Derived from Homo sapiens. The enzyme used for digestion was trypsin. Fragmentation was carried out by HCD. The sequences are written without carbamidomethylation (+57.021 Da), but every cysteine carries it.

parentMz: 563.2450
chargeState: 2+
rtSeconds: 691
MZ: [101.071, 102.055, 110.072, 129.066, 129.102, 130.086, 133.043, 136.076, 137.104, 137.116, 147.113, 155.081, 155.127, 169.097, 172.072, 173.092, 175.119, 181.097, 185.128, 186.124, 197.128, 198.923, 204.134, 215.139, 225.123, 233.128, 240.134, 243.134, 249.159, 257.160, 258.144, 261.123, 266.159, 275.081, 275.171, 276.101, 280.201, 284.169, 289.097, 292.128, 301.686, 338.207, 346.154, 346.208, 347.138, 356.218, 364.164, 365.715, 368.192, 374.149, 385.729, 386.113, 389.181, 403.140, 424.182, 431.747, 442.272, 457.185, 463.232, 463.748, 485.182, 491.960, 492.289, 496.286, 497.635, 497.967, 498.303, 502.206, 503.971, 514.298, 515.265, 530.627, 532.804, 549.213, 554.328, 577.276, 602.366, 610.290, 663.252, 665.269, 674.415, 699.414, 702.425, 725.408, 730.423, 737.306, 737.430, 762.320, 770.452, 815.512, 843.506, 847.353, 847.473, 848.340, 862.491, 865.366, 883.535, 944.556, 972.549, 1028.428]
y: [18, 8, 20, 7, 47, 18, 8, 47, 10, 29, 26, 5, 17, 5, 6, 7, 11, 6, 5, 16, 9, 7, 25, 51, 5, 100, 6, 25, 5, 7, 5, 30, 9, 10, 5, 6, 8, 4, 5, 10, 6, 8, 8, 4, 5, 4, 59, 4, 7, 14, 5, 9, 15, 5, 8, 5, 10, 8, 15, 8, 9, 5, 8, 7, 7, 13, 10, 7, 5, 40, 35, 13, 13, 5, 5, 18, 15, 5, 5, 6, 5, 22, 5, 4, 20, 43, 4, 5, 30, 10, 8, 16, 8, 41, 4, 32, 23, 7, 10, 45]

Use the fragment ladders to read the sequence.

The precursor is at m/z 563.2450, its charge is 2+, and its neutral mass is 1124.475 Da.

y series, C-terminal residue first, counted from water plus a proton (19.018):
y1 147.113: +128.095 = K
y2 204.134: +57.021 = G
y3 364.164: +160.030 = C(+57.02)
y4 463.232: +99.068 = V
y5 577.276: +114.044 = N
y6 737.306: +160.030 = C(+57.02)
y7 865.366: +128.060 = Q
y8 1028.428: +163.062 = Y
How far from the last y ion to MH+? 97.05 = P

b ladder, read from the N-terminal end, beginning with a proton (1.007):
b2 261.123: +260.116 = a gap (could be L/I + M(+15.99), or P + Y, in either order)
b3 389.181: +128.058 = Q
b4 549.213: +160.032 = C(+57.02)
b5 663.252: +114.039 = N
b6 762.320: +99.068 = V
Whole peptide (MH+, less water) minus the last b ion: 345.15 = a gap, left open

The match is PYQCNVCGK (calculated mass 1124.474 Da).

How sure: 0.99
Fragment matches: 101.071 imm Q | 129.102 y1-H2O | 130.086 y1-NH3 | 133.043 imm C(cam) | 136.076 imm Y | 147.113 y1 | 186.124 y2-H2O | 204.134 y2 | 233.128 a2 | 261.123 b2 | 346.154 y3-H2O | 347.138 y3-NH3 | 364.164 y3 | 374.149 int CNV | 389.181 b3 | 403.140 int QCN | 463.232 y4 | 502.206 int QCNV | 549.213 b4 | 577.276 y5 | 663.252 b5 | 737.306 y6 | 762.320 b6 | 848.340 y7-NH3 | 865.366 y7 | 1028.428 y8
Probable second peptide in the scan: EILAGKPAAQK [z=2] - 243.134 b2 | 275.171 y2 | 346.208 y3 | 356.218 b3 | 514.298 y5 | 699.414 y7 | 770.452 y8 | 883.535 y9